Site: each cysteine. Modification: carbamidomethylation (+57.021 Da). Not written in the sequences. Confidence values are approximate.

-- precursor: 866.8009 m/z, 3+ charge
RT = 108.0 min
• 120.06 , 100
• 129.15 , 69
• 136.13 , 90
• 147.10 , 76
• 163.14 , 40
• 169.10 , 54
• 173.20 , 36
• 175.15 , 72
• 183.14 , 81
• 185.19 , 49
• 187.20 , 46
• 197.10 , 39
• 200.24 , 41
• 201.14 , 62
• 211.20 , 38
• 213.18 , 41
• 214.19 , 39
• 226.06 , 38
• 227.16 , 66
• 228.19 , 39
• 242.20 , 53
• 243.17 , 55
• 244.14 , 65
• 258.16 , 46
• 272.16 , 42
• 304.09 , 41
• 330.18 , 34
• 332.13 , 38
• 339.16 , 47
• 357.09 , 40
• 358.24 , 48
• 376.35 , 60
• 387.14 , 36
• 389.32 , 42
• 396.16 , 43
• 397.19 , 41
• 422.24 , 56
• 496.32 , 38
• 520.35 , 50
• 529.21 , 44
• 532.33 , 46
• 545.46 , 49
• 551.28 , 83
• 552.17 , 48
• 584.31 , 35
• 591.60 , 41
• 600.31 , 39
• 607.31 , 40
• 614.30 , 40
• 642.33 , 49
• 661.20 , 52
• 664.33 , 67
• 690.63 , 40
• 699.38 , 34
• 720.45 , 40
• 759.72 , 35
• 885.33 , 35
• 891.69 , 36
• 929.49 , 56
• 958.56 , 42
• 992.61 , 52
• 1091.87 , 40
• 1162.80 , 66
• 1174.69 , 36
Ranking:
1. AEPPVIIATSTNNQAVTNIIEAFGK (confidence 99%)
Modifications: none | Calculated monoisotopic mass: 2597.3701 Da | Intensity explained: 21% | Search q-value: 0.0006 | Residues the ladder does not order: A1-E2, P3-I6, A8-V16, T17-I19, A22-G24
Marked peaks: y1 = 147.10, y4 = 422.24, y5 = 551.28, y6 = 664.33, y9 = 992.61, b2 = 201.14, b6 = 607.31, b7 = 720.45, y1-H2O = 129.15, Imm-F = 120.06

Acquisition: The peptides result from digestion with trypsin. Data acquired on Orbitrap Fusion Lumos. Fragments were measured at unit resolution, so match them within 0.5 m/z.